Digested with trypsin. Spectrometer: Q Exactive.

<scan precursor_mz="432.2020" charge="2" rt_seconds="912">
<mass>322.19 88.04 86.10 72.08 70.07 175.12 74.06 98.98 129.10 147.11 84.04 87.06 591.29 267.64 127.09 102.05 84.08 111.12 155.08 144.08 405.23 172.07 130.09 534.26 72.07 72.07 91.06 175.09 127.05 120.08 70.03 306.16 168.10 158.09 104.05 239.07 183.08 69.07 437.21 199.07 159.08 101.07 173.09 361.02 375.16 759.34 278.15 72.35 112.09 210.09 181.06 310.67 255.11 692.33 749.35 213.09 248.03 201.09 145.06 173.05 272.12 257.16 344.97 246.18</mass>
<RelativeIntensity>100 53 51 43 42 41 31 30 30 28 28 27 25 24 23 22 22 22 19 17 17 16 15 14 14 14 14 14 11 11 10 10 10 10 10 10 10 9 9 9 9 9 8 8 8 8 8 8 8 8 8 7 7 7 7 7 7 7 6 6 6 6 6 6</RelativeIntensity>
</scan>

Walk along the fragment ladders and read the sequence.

The precursor m/z of 432.2020 at charge 2+ translates to a neutral mass of 862.389 Da.

y ladder, read from the C-terminal end, beginning with water plus a proton (19.018):
y1 175.12: +156.10 = R
y2 322.19: +147.07 = F
y3 437.21: +115.02 = D
y4 534.26: +97.05 = P
y5 591.29: +57.03 = G
y6 692.33: +101.04 = T
y7 749.35: +57.02 = G
From the last y ion up to MH+: 114.05 = N

Answer: the peptide is NGTGPDFR, with calculated mass 862.393 Da.

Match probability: 0.99
Identified fragments: y1 +R = 175.12, y2 +F = 322.19, y3 +D = 437.21, y4 +P = 534.26, y4++ = 267.64, y5 +G = 591.29, y6 +T = 692.33, y7 +G = 749.35, b2 +NG = 172.07, y1-NH3 = 158.09, b3-H2O = 255.11, a1 = 87.06, a2 = 144.08, immonium P = 70.07, immonium T = 74.06, immonium D = 88.04, immonium R-NH3 = 112.09, immonium F = 120.08